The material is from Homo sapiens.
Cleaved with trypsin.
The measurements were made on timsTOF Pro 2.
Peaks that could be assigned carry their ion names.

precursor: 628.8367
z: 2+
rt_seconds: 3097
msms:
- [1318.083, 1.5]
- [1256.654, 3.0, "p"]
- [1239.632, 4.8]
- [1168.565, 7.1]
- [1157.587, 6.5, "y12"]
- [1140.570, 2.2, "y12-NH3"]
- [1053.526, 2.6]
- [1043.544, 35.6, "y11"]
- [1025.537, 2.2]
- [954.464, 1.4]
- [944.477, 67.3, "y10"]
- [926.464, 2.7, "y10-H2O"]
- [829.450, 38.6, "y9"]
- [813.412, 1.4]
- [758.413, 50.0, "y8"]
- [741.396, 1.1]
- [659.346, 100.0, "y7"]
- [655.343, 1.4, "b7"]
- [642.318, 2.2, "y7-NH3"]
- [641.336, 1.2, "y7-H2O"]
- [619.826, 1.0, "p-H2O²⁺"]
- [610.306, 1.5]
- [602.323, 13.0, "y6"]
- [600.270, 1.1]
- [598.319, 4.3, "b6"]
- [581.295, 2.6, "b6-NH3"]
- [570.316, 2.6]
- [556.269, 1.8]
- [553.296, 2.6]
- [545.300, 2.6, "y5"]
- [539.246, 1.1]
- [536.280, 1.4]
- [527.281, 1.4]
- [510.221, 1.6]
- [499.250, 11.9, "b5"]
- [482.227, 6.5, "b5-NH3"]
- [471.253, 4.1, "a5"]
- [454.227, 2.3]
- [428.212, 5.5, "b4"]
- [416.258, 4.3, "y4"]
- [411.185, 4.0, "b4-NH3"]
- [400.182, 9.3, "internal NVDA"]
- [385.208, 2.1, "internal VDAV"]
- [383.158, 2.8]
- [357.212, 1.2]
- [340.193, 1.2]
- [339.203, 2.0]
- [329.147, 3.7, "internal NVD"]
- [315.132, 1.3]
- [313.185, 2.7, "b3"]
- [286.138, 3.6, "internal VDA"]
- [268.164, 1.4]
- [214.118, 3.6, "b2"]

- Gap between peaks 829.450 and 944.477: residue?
  The gap comes to 115.027. The residue that fits is aspartate (D), residue mass 115.027.

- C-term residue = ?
  Arginine (R).

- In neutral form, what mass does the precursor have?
  It is 1255.659 Da, since (m/z − 1.00728) × 2 gives that value.

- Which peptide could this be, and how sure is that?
  VNVDAVGGEALGR
Confidence: firm

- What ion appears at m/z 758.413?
  At m/z 758.413 the ion is y8, which denotes the last 8 residues (VGGEALGR), charge 1+.

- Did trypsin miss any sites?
  No site was missed.

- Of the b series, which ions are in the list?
  b2, b3, b4, b5, b6 and b7.